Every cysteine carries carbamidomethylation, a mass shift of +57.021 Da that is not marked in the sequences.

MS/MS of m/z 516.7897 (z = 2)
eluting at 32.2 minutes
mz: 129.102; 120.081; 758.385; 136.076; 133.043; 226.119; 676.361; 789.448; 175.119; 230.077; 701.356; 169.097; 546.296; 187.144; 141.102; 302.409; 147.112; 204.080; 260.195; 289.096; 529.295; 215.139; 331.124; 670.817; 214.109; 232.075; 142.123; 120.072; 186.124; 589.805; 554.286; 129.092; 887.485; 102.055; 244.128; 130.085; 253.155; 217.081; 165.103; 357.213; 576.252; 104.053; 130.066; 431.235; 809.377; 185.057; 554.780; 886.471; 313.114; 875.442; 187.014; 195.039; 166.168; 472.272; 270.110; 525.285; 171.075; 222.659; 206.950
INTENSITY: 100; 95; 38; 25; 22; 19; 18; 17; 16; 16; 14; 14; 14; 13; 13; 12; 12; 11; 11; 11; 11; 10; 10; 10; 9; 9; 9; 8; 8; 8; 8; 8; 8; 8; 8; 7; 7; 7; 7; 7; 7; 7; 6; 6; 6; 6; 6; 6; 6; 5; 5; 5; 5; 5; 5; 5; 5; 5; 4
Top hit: DKLFGPDLK [confident, 99%]
Mods: none; Monoisotopic mass: 1031.5651 Da; Error: -0.3 ppm; Explained intensity: 41%; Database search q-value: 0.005; Protein match: Alpha-2-antiplasmin (SERPINF2, P08697); Location: 467-475; Measured neutral mass: 1031.565 Da; Specificity: one end was not made by the enzyme; Order taken from the database: D1-K2, P6-D7
Fragment ions: 120.08 = imm. F | 129.10 = y1-H2O | 130.09 = y1-NH3 | 147.11 = y1 | 226.12 = b2-H2O | 244.13 = b2 | 260.20 = y2 | 357.21 = b3 | 472.27 = y4 | 529.30 = y5 | 676.36 = y6 | 789.45 = y7 | 886.47 = b8

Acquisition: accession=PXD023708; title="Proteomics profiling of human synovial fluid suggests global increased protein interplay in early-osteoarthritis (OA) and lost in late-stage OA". The biological material was derived from Homo sapiens. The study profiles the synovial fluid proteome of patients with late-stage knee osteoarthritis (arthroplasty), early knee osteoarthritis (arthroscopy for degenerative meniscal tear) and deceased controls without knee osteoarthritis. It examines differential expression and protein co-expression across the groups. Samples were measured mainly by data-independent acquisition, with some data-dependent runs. Recorded for this sample: material: synovial fluid; clinical group: knee osteoarthritis. Enzyme used for proteolysis: trypsin. Acquisition details: instrument Q Exactive HF-X, fragmentation HCD.